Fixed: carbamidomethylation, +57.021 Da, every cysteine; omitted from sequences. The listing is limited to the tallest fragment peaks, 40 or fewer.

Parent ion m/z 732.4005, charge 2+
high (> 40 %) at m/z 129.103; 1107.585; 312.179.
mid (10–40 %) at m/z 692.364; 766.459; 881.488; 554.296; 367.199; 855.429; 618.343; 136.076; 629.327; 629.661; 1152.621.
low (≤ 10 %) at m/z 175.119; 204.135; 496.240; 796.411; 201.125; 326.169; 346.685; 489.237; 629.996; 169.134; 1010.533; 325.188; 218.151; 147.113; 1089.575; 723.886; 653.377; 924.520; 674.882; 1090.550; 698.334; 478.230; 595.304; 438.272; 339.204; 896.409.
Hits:
#1 DLKPEN[Deamidated]LILDHR (prob. 99%)
Modifications: deamidation on N6
Molecular formula: C64H106N18O21
Calculated monoisotopic mass: 1462.7780 Da
Precursor error: +5.8 ppm
Intensity explained: 50%
Backbone bonds with an ion: 9 of 11
Protein match: cGMP-dependent protein kinase 1 (PRKG1, Q13976)
Precursor neutral mass: 1462.786 Da
Residues whose order the peaks leave open: I8-D10
Annotated peaks: 175.119 -> y1, 201.125 -> a2, 312.179 -> y2, 339.204 -> b3-H2O, 554.296 -> y9^2+, 618.343 -> y10^2+, 653.377 -> y5, 674.882 -> y11^2+, 698.334 -> b6, 723.886 -> p-NH3^2+, 766.459 -> y6, 881.488 -> y7, 1010.533 -> y8, 1089.575 -> y9-H2O, 1090.550 -> y9-NH3, 1107.585 -> y9, 1152.621 -> b10

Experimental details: Organism: Homo sapiens. Proteins were digested with trypsin. The peptide ions were fragmented by HCD.